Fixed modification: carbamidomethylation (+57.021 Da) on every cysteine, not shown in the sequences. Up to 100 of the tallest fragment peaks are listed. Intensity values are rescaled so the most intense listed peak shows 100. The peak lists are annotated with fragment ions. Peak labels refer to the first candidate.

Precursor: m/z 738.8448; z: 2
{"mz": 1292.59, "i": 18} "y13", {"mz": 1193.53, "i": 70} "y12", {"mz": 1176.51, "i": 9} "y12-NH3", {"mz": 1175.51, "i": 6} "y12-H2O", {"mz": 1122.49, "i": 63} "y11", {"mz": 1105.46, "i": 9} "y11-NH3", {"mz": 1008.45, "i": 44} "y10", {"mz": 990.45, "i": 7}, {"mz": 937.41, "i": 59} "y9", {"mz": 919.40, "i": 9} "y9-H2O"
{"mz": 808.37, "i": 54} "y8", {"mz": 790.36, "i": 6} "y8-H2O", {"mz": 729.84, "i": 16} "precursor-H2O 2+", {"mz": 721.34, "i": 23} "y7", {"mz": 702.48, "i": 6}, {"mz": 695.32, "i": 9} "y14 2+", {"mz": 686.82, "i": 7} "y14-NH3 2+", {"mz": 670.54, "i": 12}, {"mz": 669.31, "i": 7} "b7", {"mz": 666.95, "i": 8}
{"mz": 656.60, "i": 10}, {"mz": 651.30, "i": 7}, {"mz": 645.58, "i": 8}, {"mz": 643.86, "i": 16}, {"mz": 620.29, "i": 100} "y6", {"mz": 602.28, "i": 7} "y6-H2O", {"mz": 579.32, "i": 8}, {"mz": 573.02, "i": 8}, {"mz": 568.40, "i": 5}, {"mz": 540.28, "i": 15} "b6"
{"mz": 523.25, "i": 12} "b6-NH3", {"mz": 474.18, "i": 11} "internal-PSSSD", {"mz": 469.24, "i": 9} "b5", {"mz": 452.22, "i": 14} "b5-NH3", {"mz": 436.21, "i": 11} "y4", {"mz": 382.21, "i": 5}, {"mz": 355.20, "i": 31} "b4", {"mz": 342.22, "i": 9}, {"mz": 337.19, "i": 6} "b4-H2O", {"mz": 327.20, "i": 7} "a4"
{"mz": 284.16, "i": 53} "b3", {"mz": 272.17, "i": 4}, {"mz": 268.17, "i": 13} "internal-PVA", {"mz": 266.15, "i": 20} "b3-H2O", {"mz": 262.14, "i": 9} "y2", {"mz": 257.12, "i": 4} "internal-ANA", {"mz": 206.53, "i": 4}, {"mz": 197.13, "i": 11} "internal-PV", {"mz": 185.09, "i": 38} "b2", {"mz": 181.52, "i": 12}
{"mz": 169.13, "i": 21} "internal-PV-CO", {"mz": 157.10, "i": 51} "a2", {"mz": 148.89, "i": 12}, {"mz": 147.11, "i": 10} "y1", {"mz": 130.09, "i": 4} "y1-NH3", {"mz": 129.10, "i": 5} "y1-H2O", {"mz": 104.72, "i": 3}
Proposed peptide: SPVANAESTPSSSDK
How sure: 99%
Modified residues: none
Molecular formula: C59H97N17O27
Precursor mass error: +0.7 ppm
Measured neutral mass: 1475.675 Da

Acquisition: This sample is of Lathyrus oleraceus origin. Conditions of this sample: material: chloroplast membrane fraction; extract: sucrose gradient membrane fraction, in-gel tryptic digest. For digestion, trypsin was used. The mass spectrometer used for acquisition was Orbitrap Eclipse.